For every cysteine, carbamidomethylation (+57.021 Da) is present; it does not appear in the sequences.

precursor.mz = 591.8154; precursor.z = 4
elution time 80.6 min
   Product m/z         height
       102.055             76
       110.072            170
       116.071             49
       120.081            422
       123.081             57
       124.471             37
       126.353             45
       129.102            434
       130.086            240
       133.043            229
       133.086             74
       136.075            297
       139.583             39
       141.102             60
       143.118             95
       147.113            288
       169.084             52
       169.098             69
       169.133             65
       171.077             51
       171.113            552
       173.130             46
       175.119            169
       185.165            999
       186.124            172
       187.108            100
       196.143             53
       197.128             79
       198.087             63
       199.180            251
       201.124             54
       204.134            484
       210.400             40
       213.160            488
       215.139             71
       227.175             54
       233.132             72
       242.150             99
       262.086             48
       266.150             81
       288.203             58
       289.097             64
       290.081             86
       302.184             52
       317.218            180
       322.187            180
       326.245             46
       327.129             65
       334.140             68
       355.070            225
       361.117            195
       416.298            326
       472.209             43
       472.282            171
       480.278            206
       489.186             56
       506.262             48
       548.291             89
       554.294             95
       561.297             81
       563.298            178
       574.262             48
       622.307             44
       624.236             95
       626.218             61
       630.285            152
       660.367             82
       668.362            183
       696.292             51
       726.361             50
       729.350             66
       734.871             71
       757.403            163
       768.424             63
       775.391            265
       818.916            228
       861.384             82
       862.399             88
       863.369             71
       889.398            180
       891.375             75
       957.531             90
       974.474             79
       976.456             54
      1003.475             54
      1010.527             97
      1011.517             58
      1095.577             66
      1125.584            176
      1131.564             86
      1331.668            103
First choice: VLIVSTDPAHSLGDALDEDLRK - 90%
Modifications: none
Molecular formula: C102H170N28O36
Theoretical neutral mass: 2363.2333 Da
Precursor mass error: -0.3 ppm
Cleavages seen: 10 of 21
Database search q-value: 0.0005
Source protein: AAA+ ATPase domain-containing protein (PTTT1_LOCUS27488, A0A8J9T7K3)
Precursor neutral mass: 2363.232 Da
Annotation: y1 +K = 147.113, y3 +LR = 416.298, y5 +ED = 660.367, y6 +D = 775.391, y10 = 1131.564, y12 +SL = 1331.668, y13^2 +H = 734.871, y15^2 +PA = 818.916, b2 +VL = 213.160, b3 +I = 326.245, y1-18 = 129.102, y1-17 = 130.086, y13-17^2 = 726.361, a2 = 185.165, E immonium = 102.055, H immonium = 110.072

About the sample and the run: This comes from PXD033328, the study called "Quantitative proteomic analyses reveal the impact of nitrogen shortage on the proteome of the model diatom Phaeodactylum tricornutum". This one is from Phaeodactylum tricornutum. Recorded for this sample: strain: Pt1 CCMP2561; material: cells; time: 7 days. Peptides were produced with trypsin as the protease. The peptide ions were fragmented by HCD; the mass spectrometer was Q Exactive HF.